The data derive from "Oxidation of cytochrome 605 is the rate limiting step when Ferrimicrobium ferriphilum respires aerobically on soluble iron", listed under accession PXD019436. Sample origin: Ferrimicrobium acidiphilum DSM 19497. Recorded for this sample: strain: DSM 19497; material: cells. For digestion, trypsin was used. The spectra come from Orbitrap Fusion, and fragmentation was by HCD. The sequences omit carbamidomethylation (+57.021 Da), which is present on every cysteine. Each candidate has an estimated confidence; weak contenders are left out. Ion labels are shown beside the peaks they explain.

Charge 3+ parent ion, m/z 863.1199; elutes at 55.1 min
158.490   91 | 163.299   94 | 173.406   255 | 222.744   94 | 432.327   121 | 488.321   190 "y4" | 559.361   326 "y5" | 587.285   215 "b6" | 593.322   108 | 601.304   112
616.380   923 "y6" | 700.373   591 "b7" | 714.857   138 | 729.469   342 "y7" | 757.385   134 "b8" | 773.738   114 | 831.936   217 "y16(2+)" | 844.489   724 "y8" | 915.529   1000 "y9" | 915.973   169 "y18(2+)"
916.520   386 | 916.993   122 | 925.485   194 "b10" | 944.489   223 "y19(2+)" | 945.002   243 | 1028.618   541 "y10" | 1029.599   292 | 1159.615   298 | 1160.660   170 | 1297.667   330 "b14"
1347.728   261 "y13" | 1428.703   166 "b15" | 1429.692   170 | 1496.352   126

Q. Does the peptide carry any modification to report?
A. Modifications to report: none.

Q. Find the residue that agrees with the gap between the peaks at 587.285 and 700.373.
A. The separation is 113.088, consistent with leucine or isoleucine (L/I) at residue mass 113.084.

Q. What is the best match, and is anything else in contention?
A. {"VVEMAGIGPAPFAGMMLADLGATVIR": "99%"}